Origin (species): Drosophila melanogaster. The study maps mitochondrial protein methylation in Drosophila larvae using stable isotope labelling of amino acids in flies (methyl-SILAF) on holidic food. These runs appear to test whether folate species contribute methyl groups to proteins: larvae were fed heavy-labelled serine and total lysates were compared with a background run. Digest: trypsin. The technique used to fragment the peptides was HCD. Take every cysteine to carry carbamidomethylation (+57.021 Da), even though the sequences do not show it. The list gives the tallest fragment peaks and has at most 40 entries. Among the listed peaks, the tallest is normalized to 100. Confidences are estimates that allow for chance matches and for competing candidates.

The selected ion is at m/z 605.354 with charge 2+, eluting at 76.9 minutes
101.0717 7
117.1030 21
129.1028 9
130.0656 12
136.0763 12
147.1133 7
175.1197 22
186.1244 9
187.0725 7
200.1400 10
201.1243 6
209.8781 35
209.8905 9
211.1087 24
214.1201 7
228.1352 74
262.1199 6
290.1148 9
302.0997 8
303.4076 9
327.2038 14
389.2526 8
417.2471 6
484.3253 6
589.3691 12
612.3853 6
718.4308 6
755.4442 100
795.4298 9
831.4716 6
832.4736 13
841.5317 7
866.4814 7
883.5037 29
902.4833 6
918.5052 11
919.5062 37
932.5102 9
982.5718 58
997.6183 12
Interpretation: VQVQPQIIER
Chance of being right: 0.99
PTMs: none
Share of listed intensity explained: 53%
Bond coverage: 5 of 9
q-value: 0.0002
Measured neutral mass: 1208.693 Da
Residues the ladder does not order: V1-Q2, P5-I7, I8-E9
Identified fragments:
  755.4442 y6
  228.1352 b2
  982.5718 y8
  883.5037 y7
  211.1087 b2-17
  175.1197 y1
  327.2038 b3
  200.1400 a2
  866.4814 y7-17
  101.0717 imm. Q
  417.2471 y3